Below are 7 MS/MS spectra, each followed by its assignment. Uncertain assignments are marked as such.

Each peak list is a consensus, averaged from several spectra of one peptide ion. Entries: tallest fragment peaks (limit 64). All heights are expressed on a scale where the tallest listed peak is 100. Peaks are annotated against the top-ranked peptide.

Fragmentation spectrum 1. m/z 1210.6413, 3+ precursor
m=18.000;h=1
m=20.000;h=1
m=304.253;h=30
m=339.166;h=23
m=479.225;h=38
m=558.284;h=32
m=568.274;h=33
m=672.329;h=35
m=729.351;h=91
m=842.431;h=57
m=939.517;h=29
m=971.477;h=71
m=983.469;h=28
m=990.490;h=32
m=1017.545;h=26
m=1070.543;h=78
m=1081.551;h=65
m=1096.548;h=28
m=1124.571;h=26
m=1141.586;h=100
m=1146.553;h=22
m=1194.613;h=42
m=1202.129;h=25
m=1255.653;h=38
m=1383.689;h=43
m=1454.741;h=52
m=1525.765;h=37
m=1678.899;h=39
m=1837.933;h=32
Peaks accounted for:
1141.59 y11
729.35 y7
1070.54 y10
971.48 y9
842.43 y8
1454.74 y14
1383.69 y13
1525.77 y15
672.33 y6
558.28 y5
990.49 b10
Possible identities:
1. IAAGTQTM[Oxidation]TVYKPITLLANTAAEIAVELGNGQEPK - fairly high
Modifications: oxidation on M8; Elemental formula: C159H265N41O53S; Calculated mass: 3628.9022 Da; Explained intensity: 54%

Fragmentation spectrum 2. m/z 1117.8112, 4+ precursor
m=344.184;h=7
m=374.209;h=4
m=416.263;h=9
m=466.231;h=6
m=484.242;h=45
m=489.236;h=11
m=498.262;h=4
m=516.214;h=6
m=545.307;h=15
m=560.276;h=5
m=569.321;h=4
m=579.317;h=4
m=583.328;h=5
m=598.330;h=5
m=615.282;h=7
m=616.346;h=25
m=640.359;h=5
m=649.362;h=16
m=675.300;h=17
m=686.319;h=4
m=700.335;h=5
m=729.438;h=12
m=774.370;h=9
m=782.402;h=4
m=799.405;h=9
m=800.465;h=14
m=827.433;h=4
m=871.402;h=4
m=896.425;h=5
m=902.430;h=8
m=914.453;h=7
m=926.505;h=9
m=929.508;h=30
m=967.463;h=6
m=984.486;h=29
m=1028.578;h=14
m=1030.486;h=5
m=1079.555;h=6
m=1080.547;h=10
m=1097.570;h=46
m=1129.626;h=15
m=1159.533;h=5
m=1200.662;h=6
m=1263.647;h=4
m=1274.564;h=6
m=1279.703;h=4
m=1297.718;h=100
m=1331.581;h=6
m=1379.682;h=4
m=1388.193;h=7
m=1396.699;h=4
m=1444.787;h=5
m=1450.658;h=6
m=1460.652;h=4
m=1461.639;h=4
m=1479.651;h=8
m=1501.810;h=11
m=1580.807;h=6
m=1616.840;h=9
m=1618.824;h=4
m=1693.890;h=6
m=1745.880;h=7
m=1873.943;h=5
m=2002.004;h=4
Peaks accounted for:
1297.72 y12
1097.57 b11
484.24 internal-PSIAD
929.51 y8
984.49 b10
616.35 y5
675.30 internal-PLYDAD
649.36 y12++
1129.63 y10
545.31 y4
800.47 y7
1028.58 y9
1501.81 y14
489.24 internal-PLYD
1080.55 b11-NH3
416.26 y3
799.41 b8
1616.84 y15
1388.19 y25++
1745.88 y16
615.28 internal-PASMEV
1580.81 b16
1200.66 y11
1693.89 b17
967.46 b10-NH3
516.21 internal-PASME
1079.56 b11-H2O
598.33 y5-H2O
700.34 b7
896.43 b9-NH3
640.36 y12-H2O++
1873.94 y17
560.28 internal-PLYDA
1444.79 y13
498.26 internal-PATVE
2002.00 y18
374.21 internal-PLY
1279.70 y12-H2O
1379.68 y25-NH3++
1263.65 b13-H2O
Possible identities:
1. IAPASMEVNALPSIADIPLYDADVQQEDGFPATVEALAEQIR - high
Modifications: none; Elemental formula: C197H311N49O67S; Calculated mass: 4467.2156 Da; Explained intensity: 80%

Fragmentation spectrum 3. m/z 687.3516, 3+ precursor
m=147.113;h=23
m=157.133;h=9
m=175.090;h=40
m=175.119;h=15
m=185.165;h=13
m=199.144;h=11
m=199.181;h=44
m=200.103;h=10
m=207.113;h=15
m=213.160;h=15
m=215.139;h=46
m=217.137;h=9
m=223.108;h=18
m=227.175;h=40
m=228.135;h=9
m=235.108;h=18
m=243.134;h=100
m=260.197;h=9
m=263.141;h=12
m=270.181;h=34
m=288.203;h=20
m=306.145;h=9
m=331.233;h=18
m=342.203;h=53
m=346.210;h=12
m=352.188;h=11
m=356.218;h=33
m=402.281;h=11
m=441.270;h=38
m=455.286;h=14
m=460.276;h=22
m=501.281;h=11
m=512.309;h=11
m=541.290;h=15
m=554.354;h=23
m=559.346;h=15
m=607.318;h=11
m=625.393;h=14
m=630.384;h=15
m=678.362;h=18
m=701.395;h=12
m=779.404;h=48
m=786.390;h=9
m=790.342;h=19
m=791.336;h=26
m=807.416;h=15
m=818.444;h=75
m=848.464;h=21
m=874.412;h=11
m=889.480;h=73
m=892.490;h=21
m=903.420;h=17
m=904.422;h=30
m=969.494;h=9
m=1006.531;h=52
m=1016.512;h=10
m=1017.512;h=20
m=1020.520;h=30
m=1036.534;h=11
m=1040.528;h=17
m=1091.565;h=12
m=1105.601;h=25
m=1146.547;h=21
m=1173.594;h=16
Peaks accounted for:
243.13 b2
818.44 y8
889.48 y9
342.20 b3
215.14 a2
441.27 b4
1020.52 y10
554.35 b5
147.11 y1
460.28 y4
331.23 y3
1040.53 b10
630.38 y6
559.35 y5
213.16 internal-VI
625.39 b6
185.17 internal-VI-CO
1091.57 y11
199.14 internal-VV
969.49 b9
228.14 internal-GAV
260.20 y2
Possible identities:
1. IEVVIAN[Deamidated]NDAMAMGAVEALK - low
2. IEVVIANN[Deamidated]DAMAMGAVEALK - low

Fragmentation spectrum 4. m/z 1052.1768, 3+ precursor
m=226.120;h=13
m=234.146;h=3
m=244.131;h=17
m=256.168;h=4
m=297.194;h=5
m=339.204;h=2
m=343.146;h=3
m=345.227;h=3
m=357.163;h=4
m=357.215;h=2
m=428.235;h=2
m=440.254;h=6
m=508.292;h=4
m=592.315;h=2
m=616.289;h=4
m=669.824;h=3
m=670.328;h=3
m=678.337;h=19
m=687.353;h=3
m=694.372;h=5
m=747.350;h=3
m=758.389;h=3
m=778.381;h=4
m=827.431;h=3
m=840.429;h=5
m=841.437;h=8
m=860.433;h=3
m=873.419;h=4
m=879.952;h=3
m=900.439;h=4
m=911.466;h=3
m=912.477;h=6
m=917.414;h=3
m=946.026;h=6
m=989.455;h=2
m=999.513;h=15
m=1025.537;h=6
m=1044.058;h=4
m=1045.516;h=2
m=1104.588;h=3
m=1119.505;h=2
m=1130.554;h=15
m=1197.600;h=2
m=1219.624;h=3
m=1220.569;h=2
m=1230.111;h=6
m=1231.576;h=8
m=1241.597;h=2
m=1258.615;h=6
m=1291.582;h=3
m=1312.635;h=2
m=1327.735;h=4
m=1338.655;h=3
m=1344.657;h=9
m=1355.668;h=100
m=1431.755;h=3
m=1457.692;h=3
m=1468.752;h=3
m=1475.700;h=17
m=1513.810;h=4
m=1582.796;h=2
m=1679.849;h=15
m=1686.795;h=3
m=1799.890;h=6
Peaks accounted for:
1355.67 y11
678.34 y11++
1475.70 b14
244.13 internal-AAT
1130.55 y9
1679.85 y14
999.51 y8
226.12 internal-PQ
1344.66 b13
1231.58 b12
841.44 y6
1258.62 y10
1799.89 b17
912.48 y7
840.43 y14++
694.37 y5
357.16 internal-PQM
508.29 y4
616.29 b12++
256.17 b3
900.44 b17++
343.15 internal-MPN
1468.75 y12
670.33 y11-NH3++ M+1
669.82 y11-NH3++
345.23 y3
1686.80 b16
917.41 b9
1457.69 b14-H2O
339.20 b4-H2O
1582.80 y13
1241.60 y10-NH3
357.22 b4
1045.52 b10
Possible identities:
1. IAATMDN[Deamidated]AQKGEIMPNIPQMSAFWYAVR - high
Modifications: deamidation on N7; Elemental formula: C140H216N36O41S3; Calculated mass: 3153.5086 Da; Explained intensity: 75%

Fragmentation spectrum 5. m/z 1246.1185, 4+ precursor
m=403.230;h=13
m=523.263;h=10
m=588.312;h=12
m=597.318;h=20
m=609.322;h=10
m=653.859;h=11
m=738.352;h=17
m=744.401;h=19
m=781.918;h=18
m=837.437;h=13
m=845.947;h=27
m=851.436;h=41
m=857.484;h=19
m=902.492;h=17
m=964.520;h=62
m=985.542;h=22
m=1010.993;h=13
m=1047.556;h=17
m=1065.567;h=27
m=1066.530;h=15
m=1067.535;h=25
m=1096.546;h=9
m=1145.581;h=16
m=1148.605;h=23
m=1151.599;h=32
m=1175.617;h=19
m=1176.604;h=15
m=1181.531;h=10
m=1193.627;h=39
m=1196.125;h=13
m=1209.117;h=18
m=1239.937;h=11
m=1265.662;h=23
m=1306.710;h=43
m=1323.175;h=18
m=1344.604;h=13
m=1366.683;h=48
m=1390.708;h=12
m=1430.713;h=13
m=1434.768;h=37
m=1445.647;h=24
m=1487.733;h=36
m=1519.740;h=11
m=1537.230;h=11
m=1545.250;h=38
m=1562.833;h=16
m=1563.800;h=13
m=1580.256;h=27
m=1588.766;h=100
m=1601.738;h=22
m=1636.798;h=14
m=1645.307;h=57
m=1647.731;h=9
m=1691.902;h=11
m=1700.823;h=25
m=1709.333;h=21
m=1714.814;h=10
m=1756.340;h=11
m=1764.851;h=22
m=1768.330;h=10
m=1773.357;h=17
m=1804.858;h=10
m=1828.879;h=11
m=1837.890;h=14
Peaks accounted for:
964.52 b9
1306.71 b12
851.44 b8
1193.63 b11
1434.77 b13
1065.57 b10
845.95 b15++
1148.61 y9
985.54 y8
597.32 b11++
744.40 y6
1175.62 b11-H2O
857.48 y7
781.92 b14++
738.35 b7
1047.56 b10-H2O
902.49 b16++
1562.83 b14
1176.60 b11-NH3
403.23 y3
837.44 b15-NH3++
588.31 b11-H2O++
653.86 b12++
1537.23 y26-H2O++
523.26 b5
Possible identities:
1. ISNAHSQLLTQLQQQLSDN[Deamidated]QSDIDSLRGQIQEN[Deamidated]QYQLNQVVER - fairly high
Modifications: deamidation on N19 and deamidation on N33; Elemental formula: C208H338N64O78; Calculated mass: 4980.4449 Da; Explained intensity: 41%

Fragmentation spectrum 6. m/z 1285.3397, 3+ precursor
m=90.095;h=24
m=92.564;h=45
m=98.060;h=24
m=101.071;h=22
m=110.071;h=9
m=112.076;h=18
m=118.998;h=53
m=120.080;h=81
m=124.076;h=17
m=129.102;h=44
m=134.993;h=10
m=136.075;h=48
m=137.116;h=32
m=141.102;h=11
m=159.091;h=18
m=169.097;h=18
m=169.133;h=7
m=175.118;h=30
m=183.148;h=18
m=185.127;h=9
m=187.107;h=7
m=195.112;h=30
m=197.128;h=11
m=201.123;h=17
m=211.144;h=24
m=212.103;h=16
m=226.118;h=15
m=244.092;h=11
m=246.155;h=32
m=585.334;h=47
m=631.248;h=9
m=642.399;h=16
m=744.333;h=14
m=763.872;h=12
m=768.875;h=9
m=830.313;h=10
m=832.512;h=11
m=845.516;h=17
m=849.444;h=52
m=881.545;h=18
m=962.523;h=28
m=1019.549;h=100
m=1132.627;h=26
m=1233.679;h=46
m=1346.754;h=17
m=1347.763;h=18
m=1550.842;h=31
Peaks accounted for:
1019.55 y9
120.08 F immonium
849.44 y7
136.08 Y immonium
585.33 y5
1233.68 y11
246.16 y2
1550.84 y14
175.12 y1
962.52 y8
1132.63 y10
211.14 internal-PL
101.07 Q immonium
183.15 internal-PL-CO
1347.76 y12 M+1
1346.75 y12
744.33 b8
244.09 internal-EN
Possible identities:
1. ICGGAENVVKTETQQTFVN[Deamidated]GLLGFITLGIYTPLEAR - fairly high
Modifications: deamidation on N19; Elemental formula: C173H277N43O54S; Calculated mass: 3852.9972 Da; Explained intensity: 54%

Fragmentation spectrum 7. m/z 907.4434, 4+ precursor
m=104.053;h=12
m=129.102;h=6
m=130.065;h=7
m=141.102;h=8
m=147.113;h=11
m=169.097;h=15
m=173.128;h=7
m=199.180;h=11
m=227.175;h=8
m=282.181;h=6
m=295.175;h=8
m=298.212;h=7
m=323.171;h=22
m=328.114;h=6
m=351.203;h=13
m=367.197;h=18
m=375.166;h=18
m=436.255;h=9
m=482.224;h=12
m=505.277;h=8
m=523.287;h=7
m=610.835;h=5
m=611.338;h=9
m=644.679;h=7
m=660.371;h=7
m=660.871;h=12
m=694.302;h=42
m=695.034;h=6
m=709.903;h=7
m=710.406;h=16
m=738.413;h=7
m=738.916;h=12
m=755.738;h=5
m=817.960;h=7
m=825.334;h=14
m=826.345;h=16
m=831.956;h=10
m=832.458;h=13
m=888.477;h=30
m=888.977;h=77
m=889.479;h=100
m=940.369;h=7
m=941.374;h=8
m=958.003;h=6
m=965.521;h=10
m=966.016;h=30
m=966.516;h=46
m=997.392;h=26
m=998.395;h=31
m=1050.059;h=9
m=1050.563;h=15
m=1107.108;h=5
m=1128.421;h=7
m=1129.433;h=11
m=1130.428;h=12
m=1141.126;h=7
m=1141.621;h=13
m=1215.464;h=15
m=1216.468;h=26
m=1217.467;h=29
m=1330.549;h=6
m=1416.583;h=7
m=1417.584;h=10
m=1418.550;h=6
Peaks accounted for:
694.30 y6
998.40 y9 M+1
997.39 y9
323.17 internal-PGPA
367.20 y3
1215.46 y11
738.92 b14++ M+1
482.22 y4
104.05 M immonium
147.11 y1
199.18 a2
436.26 internal-PGPAL
227.18 b2
941.37 y8 M+1
738.41 b14++
709.90 b13++
660.37 b12++
298.21 b3
940.37 y8
523.29 internal-PGPALS
129.10 y1-H2O
282.18 internal-PAL
328.11 internal-PDD
610.84 b11++
Possible identities:
1. IIAVGHQHHLNVVGWN[Deamidated]PGPALSISMGDMPDDGYK - low
2. IIAVGHQHHLN[Deamidated]VVGWNPGPALSISMGDMPDDGYK - very low

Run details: The material is from Escherichia coli. The data were collected using HCD fragmentation.